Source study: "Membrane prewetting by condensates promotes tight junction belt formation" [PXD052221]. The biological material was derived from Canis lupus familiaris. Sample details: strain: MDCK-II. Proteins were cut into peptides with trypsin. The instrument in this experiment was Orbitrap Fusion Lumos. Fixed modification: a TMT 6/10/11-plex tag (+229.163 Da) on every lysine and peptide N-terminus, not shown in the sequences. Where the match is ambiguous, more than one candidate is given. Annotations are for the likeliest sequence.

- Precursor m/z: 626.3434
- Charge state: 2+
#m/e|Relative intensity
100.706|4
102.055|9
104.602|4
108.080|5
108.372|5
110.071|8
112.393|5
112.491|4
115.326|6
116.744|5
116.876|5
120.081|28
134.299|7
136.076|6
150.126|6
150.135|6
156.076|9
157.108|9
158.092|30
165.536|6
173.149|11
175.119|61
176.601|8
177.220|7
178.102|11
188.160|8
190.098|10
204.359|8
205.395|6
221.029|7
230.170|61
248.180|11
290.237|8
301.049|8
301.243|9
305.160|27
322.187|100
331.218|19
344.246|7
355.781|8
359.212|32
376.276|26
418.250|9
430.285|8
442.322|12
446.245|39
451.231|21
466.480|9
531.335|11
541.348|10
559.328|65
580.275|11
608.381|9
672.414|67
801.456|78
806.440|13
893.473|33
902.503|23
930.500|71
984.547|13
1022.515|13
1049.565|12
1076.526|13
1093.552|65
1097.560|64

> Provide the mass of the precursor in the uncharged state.
With 1.00728 as the proton mass, (m/z − 1.00728) × 2 = 1250.672 Da.

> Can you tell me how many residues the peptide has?
Its length is 8 residues.

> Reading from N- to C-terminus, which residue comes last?
Arginine, written R.

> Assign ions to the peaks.
y2 322.187, b5 801.456, b6 930.500, b4 672.414, b3 559.328, tag ion 230.170, y1 175.119, b2 446.245, y7 893.473, b1 359.212, y1-NH3 158.092, immonium F 120.081, y2-NH3 305.160, a6 902.503, y3 451.231, a1 331.218, y6 806.440, y4 580.275, a3 531.335, a2 418.250, immonium E 102.055, y1-H2O 157.108

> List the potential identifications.
ESLLEEFR
Match probability: 99%

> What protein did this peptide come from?
Protein AMBP (AMBP, A0A8P0N689), residues 159 to 166; number of other genes with the same peptide: 1.